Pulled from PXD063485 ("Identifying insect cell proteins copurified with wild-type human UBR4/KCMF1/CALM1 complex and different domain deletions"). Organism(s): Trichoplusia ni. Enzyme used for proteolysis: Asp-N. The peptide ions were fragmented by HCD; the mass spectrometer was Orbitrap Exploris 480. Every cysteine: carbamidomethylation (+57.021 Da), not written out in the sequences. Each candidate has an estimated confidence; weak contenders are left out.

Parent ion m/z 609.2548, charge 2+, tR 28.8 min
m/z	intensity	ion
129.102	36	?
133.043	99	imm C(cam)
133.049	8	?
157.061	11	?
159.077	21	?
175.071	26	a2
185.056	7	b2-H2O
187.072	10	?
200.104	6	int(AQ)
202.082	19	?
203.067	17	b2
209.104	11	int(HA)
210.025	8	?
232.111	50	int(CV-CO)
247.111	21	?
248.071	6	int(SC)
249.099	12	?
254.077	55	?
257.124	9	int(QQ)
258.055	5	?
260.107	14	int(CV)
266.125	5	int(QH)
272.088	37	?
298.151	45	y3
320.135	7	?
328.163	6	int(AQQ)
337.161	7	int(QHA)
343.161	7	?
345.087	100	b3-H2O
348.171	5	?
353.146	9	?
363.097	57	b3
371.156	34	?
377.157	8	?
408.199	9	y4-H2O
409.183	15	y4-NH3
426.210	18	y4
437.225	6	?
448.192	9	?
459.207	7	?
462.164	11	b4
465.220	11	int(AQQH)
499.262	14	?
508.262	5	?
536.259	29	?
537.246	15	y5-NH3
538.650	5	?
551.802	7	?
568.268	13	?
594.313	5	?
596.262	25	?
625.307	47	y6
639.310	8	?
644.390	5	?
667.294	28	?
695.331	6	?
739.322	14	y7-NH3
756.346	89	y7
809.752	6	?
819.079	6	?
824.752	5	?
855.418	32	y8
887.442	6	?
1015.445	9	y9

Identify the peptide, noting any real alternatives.
DSCVMAQQHAA
Conf.: 0.99

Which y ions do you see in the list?
y3, y4, y6, y7, y8 and y9.

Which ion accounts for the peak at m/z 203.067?
Assignment for m/z 203.067: b2, i.e. the first 2 residues (DS), charge 1+.

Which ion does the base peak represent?
The ion b3-H2O accounts for m/z 345.087: the first 3 residues (DSC), charge 1+ after loss of water.

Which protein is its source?
Ribosome-binding protein 1-like isoform X1 (LOC113504836, A0A7E5WSG9), residues 515 to 525.